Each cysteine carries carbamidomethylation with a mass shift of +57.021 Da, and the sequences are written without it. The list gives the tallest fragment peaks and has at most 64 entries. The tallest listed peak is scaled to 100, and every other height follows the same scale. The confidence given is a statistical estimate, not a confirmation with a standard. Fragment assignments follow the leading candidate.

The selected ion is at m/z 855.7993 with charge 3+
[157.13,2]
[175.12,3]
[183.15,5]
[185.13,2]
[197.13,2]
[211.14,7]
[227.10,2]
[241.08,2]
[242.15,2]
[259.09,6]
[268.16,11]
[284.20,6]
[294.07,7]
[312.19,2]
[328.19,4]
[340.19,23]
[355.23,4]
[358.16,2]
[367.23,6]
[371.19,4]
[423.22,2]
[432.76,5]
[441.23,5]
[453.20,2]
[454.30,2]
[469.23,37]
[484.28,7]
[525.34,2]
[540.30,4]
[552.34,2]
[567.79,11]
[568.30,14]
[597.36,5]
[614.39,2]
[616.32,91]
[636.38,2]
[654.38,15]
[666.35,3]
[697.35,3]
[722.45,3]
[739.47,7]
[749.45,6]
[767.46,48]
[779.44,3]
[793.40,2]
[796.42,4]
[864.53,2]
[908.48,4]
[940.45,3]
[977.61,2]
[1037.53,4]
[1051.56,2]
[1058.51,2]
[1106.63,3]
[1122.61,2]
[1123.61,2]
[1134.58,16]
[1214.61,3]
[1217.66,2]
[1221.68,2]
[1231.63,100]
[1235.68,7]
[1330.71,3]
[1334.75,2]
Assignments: 175.12 [y1], 183.15 [int IP-CO], 197.13 [int VP], 211.14 [int IP], 227.10 [int PE], 241.08 [int EE-H2O], 259.09 [int EE], 268.16 [int GIP], 284.20 [b2], 340.19 [int PLE], 355.23 [b3], 358.16 [int EEV], 371.19 [int AELG], 423.22 [int EVPP], 432.76 [b8^2], 453.20 [int PPEE], 469.23 [int PLEE], 484.28 [b4], 567.79 [y9^2], 568.30 [int PLEEV], 597.36 [b5], 616.32 [y10^2], 636.38 [b6-H2O], 654.38 [b6], 739.47 [a7], 749.45 [b7-H2O], 767.46 [b7], 779.44 [y6], 908.48 [y7], 977.61 [b9], 1037.53 [y8], 1134.58 [y9], 1214.61 [y10-NH3], 1231.63 [y10], 1235.68 [b11], 1330.71 [y11], 1334.75 [b12]
Plausible peptides:
- [+42.0106]-LKAELGIPLEEVPPEEINYLTR, 99%
Calculated mass: 2564.3738 Da | Intensity explained: 86% | Bond coverage: 15 of 21

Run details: Organism: Homo sapiens. The sample: run type: fraction series; strain: Jurkat; material: cell lysate; extract: ubiquitinated peptides (COFRADIC enrichment); method: Q Exactive. The digest was prepared with trypsin. Peptide fragmentation: HCD.